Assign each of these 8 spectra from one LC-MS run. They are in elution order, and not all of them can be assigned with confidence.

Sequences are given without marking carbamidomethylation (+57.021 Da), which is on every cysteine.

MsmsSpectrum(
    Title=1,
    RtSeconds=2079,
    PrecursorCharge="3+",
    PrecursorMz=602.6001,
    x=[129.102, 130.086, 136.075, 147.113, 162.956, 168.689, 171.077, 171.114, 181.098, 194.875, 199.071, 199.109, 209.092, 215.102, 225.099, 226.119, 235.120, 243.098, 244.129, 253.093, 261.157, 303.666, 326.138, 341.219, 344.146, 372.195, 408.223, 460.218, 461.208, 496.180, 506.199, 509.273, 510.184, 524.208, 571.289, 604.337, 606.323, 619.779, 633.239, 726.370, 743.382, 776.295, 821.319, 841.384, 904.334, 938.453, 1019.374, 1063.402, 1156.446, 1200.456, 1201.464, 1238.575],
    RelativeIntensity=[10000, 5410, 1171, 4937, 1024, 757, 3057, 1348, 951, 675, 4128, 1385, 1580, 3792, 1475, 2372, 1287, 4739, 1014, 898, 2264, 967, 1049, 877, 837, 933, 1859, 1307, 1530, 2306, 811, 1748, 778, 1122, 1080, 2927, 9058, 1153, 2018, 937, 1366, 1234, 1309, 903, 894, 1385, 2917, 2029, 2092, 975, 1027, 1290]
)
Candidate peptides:
1) [Delta:H(2)C(2)]-TDTSHHDQDHPTFNK 0.90
Assignments:
- 129.10: y1-H2O
- 130.09: y1-NH3
- 147.11: y1
- 171.11: int. PT-CO
- 181.10: int. PT-H2O
- 199.11: int. PT
- 215.10: a2
- 225.10: int. SH
- 235.12: int. HP
- 243.10: b2
- 244.13: y2-NH3
- 253.09: int. HD
- 261.16: y2
- 303.67: y5++
- 326.14: b3-H2O
- 344.15: b3
- 372.20: y6++
- 408.22: y3
- 460.22: int. PTFN
- 496.18: int. HDQD
- 509.27: y4
- 606.32: y5
- 619.78: y10++
- 743.38: y6
- 841.38: y7-NH3
- 1063.40: b9
- 1200.46: b10
- 1201.46: b10 13C

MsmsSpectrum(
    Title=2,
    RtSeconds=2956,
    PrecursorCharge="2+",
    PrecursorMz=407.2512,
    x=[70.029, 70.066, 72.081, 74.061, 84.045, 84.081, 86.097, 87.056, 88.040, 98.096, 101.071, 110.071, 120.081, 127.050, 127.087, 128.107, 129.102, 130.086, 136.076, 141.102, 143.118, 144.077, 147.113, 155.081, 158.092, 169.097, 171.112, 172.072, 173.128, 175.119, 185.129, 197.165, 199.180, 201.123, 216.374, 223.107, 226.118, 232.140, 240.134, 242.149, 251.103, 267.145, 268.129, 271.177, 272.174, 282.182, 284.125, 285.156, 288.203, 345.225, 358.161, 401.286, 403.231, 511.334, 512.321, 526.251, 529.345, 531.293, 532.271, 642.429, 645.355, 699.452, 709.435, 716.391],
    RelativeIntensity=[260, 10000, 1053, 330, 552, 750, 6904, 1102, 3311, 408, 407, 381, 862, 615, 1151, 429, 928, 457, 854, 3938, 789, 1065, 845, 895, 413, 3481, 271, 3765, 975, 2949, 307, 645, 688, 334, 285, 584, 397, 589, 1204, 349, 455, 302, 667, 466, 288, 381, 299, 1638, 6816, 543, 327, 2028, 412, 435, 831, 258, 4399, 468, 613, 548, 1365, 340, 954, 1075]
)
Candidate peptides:
1) K[Acetyl]AGQVIR 0.40
2) [Acetyl]-KAGQVIR 0.10
3) QVGQIIR 0.05
Assignments, assuming the first:
- 72.08: Imm-V
- 84.05: Imm-Q-NH3
- 86.10: Imm-L/I
- 101.07: Imm-Q
- 143.12: a1
- 158.09: y1-NH3
- 175.12: y1
- 242.15: b2
- 271.18: a3
- 285.16: int. GQV
- 288.20: y2

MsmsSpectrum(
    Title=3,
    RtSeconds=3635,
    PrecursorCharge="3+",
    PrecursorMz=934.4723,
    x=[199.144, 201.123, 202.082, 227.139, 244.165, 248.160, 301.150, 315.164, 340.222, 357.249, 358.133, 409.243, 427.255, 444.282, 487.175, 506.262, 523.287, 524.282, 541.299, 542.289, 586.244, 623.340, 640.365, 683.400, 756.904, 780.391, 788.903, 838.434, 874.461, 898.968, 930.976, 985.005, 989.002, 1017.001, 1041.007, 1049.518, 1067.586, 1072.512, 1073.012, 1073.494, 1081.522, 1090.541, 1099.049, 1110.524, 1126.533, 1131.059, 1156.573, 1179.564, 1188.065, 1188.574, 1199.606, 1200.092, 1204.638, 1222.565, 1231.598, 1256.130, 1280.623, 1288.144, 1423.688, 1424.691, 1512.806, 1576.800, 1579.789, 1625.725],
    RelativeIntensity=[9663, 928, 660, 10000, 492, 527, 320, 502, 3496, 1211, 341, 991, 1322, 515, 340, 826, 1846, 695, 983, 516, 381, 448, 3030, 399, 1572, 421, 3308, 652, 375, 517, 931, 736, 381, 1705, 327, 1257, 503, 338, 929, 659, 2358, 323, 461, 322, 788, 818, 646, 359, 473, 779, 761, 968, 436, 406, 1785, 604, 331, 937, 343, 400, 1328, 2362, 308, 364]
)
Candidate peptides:
1) [Delta:H(2)C(2)]-SLLSNVEGDNAVPM[Oxidation]QHNNRPTQPLK 0.85
Assignments:
- 199.14: a2
- 201.12: int. LS
- 202.08: int. SN
- 227.14: b2
- 301.15: int. SNV
- 315.16: int. LSN
- 340.22: b3
- 357.25: y3
- 358.13: int. GDNA
- 409.24: b4-H2O
- 427.26: b4
- 523.29: b5-H2O
- 541.30: b5
- 623.34: b6-NH3
- 640.37: b6
- 683.40: y6
- 756.90: y13-CH4SO++
- 780.39: y13-NH3++
- 788.90: y13++
- 838.43: y14++
- 930.98: y16++
- 985.01: y18-CH4SO++
- 1017.00: y18++
- 1049.52: y19-CH4SO++
- 1067.59: y9
- 1072.51: y19-H2O++
- 1073.01: y19-NH3++
- 1081.52: y19++
- 1126.53: b11
- 1131.06: y20++
- 1179.56: y21-NH3++
- 1188.07: y21++
- 1188.57: y21++ 13C
- 1204.64: y10
- 1231.60: y22++
- 1256.13: y23-CH4SO++
- 1288.14: y23++
- 1512.81: y13-CH4SO
- 1576.80: y13

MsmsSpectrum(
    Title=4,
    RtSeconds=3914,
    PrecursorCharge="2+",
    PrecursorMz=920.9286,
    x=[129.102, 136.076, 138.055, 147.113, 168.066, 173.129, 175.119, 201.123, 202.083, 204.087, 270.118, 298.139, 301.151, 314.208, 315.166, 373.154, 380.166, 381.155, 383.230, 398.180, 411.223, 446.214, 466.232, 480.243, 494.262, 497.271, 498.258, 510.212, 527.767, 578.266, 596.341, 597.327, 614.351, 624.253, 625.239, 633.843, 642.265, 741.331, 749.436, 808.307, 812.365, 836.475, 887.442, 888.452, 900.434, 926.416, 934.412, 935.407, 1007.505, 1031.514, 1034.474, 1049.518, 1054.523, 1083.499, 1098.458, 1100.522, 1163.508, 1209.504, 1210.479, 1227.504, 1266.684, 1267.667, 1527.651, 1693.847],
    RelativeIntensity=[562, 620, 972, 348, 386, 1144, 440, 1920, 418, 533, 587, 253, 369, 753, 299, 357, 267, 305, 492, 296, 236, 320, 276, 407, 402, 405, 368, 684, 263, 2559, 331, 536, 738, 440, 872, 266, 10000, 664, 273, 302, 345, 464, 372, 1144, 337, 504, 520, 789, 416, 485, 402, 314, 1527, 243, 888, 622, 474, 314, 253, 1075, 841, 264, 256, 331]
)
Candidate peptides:
1) SLLSNVEGDNAVPM[Oxidation]QHN 0.90
2) SLLSNVEGDNAVP[Oxidation]MQHN 0.05
The fragments leave the site open.
Assignments, assuming the first:
- 173.13: a2
- 201.12: b2
- 202.08: int. SN
- 270.12: y2
- 301.15: int. SNV
- 314.21: b3
- 315.17: int. LSN
- 373.15: int. PM[Oxidation]Q
- 380.17: y3-H2O
- 381.16: y3-NH3
- 383.23: b4-H2O
- 398.18: y3
- 497.27: b5-H2O
- 498.26: b5-NH3
- 510.21: int. PM[Oxidation]QH
- 578.27: y5-CH4SO
- 596.34: b6-H2O
- 597.33: b6-NH3
- 614.35: b6
- 625.24: y5-NH3
- 642.27: y5
- 741.33: y6
- 812.37: y7
- 926.42: y8
- 1083.50: b11-NH3
- 1098.46: y10
- 1100.52: b11
- 1163.51: y11-CH4SO
- 1209.50: y11-H2O
- 1210.48: y11-NH3
- 1227.50: y11
- 1527.65: y14

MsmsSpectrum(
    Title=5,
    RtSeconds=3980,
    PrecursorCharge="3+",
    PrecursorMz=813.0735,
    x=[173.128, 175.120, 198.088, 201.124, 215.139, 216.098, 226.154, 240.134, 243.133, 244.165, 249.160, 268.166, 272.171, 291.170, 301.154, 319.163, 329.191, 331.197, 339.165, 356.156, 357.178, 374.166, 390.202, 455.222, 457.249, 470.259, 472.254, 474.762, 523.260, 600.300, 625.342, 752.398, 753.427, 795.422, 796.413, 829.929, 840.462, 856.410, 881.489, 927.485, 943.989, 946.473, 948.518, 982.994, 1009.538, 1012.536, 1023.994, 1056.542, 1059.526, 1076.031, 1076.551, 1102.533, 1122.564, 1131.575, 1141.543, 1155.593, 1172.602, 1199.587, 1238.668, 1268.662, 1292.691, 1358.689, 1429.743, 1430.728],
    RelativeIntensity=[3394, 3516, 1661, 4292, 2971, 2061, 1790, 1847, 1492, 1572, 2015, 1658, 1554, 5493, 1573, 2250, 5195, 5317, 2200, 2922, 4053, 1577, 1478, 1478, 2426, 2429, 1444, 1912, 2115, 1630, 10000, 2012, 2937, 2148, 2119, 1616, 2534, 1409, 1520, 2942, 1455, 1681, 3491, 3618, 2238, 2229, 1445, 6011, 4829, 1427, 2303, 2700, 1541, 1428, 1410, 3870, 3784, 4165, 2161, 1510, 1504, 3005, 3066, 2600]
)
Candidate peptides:
1) ASQSVS[Dehydrated]SSYLSWYQQKPGQAPR 0.20
2) ASQSVSS[Dehydrated]SYLSWYQQKPGQAPR 0.20
3) ASQSVSSS[Dehydrated]YLSWYQQKPGQAPR 0.20
4) ASQSVSSSYLS[Dehydrated]WYQQKPGQAPR 0.20
The fragments leave the site open.
Assignments, assuming the first:
- 175.12: y1
- 272.17: y2
- 356.16: b4-H2O
- 374.17: b4
- 455.22: b5-H2O
- 625.34: y6
- 753.43: y7
- 881.49: y8
- 982.99: y17++
- 1009.54: y9
- 1023.99: y18-NH3++
- 1076.03: y19++
- 1155.59: y10-NH3
- 1172.60: y10
- 1358.69: y11

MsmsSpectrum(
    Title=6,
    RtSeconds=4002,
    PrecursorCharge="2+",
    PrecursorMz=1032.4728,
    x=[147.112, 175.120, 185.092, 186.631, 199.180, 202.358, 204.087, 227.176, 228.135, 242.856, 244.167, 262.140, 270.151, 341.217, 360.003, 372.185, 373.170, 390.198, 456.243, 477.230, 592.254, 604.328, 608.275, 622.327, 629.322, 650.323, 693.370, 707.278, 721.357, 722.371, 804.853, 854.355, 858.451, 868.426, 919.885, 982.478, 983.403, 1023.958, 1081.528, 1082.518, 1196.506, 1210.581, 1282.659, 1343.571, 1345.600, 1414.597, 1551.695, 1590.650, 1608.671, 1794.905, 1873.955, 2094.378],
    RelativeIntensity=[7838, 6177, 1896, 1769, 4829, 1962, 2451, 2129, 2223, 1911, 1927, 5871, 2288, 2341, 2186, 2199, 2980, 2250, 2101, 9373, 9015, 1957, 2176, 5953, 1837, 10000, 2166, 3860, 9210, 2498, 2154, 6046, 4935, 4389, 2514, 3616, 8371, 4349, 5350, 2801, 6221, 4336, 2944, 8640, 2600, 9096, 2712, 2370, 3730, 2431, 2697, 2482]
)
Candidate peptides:
1) ILNN[Deamidated]GHAFNVEFDDSQDK 0.99
Assignments:
- 147.11: y1
- 199.18: a2
- 227.18: b2
- 228.14: int. LN
- 262.14: y2
- 341.22: b3
- 372.19: y3-H2O
- 373.17: y3-NH3
- 390.20: y3
- 456.24: b4
- 477.23: y4
- 592.25: y5
- 622.33: a6
- 650.32: b6
- 693.37: a7
- 707.28: y6
- 721.36: b7
- 804.85: y14++
- 854.36: y7
- 868.43: b8
- 982.48: b9
- 983.40: y8
- 1023.96: prec-NH3++
- 1081.53: b10
- 1196.51: y10
- 1210.58: b11
- 1343.57: y11
- 1414.60: y12
- 1551.70: y13
- 1608.67: y14

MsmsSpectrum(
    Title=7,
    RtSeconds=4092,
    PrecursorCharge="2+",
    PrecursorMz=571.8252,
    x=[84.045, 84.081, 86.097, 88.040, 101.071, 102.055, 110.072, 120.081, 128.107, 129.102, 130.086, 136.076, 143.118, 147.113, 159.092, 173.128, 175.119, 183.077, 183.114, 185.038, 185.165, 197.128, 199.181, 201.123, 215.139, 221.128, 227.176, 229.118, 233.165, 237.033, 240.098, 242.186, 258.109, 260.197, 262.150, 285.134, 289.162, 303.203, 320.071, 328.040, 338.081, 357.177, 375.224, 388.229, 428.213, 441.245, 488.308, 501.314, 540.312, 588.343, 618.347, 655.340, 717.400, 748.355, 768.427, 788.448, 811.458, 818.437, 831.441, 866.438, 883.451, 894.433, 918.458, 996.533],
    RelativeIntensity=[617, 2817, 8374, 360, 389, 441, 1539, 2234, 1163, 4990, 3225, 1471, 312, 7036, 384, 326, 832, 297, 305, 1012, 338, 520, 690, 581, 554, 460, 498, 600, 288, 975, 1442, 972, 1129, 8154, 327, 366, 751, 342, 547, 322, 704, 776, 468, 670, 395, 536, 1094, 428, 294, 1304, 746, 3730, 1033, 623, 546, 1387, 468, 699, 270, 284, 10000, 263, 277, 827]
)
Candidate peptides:
1) [Acetyl]-RLEVDIDIK 0.75
Assignments:
- 84.05: Imm-E-H2O
- 84.08: Imm-K-NH3
- 86.10: Imm-L/I
- 88.04: Imm-D
- 102.06: Imm-E
- 129.10: y1-H2O
- 130.09: y1-NH3
- 147.11: y1
- 201.12: int. EV-CO
- 229.12: int. EV
- 242.19: y2-H2O
- 260.20: y2
- 262.15: b4-NH3++
- 375.22: y3
- 441.25: b3
- 488.31: y4
- 540.31: b4
- 655.34: b5
- 768.43: b6
- 831.44: y7
- 883.45: b7
- 996.53: b8

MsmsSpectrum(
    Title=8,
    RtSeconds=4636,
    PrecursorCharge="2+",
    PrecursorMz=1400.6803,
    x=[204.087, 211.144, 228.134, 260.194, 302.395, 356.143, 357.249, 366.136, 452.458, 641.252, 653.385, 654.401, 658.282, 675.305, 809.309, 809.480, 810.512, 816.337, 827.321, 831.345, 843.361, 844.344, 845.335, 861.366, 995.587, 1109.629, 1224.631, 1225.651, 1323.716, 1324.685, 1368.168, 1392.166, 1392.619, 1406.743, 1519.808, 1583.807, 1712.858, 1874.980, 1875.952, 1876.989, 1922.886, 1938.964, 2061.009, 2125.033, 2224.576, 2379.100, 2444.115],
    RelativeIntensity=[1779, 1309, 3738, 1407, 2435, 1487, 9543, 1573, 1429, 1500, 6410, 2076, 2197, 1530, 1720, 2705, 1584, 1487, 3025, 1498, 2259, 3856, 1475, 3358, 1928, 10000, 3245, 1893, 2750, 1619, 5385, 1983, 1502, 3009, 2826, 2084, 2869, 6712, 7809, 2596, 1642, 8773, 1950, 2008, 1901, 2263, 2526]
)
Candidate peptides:
1) LNFNGEGEPEELM[Oxidation]VDNWRPAQPLK with an M+1 precursor 0.99
Assignments:
- 211.14: int. PL
- 228.13: b2
- 260.19: y2
- 356.14: int. EPE
- 357.25: y3
- 653.39: y6
- 658.28: b6-NH3
- 675.31: b6
- 809.48: y7
- 843.36: b8-H2O
- 844.34: b8-NH3
- 861.37: b8
- 995.59: y8
- 1109.63: y9
- 1224.63: y10
- 1323.72: y11
- 1368.17: prec-CH4SO++
- 1406.74: y12-CH4SO
- 1583.81: y13
- 1712.86: y14
- 1938.96: y16
- 2125.03: y18
- 2379.10: b21-CH4SO

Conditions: This sample is of Homo sapiens origin. Human fingertip amputations were treated with a silicone finger cap with a reservoir from which wound fluid was collected at regular intervals during regeneration. Wound fluid proteomes were profiled by gel-based LC-MS/MS to characterize four clinically defined regeneration phases (coagulation, hypergranulation, proliferation, epithelialization). Each wound fluid sample was separated on a gel and cut into several regions that were measured separately. Wound fluid proteins separated by gel; gel regions excised, reduced, alkylated, in-gel trypsin digested; retention time peptide standards spiked; nano-LC with trap column, 90 min gradient; Q Exactive HF data-dependent acquisition, label-free. Sample conditions: material: wound fluid; clinical group: fingertip amputation wound; treatment: silicone finger cap. enzyme=trypsin. The instrument in this experiment was Q Exactive HF.